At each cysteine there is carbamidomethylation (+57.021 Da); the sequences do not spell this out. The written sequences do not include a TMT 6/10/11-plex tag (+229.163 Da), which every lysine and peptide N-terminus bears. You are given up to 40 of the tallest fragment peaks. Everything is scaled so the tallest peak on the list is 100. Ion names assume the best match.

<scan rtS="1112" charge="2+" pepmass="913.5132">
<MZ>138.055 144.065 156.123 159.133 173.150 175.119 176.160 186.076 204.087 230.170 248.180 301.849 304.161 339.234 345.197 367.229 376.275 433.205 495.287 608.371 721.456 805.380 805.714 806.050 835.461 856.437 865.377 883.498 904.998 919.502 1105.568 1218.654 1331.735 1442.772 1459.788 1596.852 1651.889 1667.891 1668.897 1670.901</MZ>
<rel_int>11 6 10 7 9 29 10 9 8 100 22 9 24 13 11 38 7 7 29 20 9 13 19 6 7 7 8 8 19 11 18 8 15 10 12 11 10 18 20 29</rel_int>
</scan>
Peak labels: 230.170 is whole tag, 367.229 is b1, 175.119 is y1, 495.287 is b2, 304.161 is y2, 608.371 is b3, 904.998 is prec-NH3^2, 1105.568 is y7, 1331.735 is y9, 339.234 is a1, 1459.788 is y10, 919.502 is y5, 1651.889 is b10, 1442.772 is y10-NH3, 721.456 is b4, 1218.654 is y8, 433.205 is y3
Candidates, best first:
* HQLLGEKEEER | near certain, 99%
Chemical formula: C73[13C]8H134N20[15N]2O25
Theoretical neutral mass: 1825.0100 Da
Bond coverage: 8 of 10
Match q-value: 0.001
Source protein: glutathione transferase (B3VDE4)
Precursor neutral mass: 1825.012 Da
Stretches of unproven order: G5-E6, K7-E8

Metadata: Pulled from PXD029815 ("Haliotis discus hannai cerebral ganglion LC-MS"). Sample organism: Haliotis discus hannai. Recorded for this sample: run type: fraction series; material: cerebral ganglion; time of day: 00:00 (group D) and 12:00 (group L) mixed in TMT set. enzyme=trypsin. The measurements used LTQ FT as the mass spectrometer and HCD for fragmentation.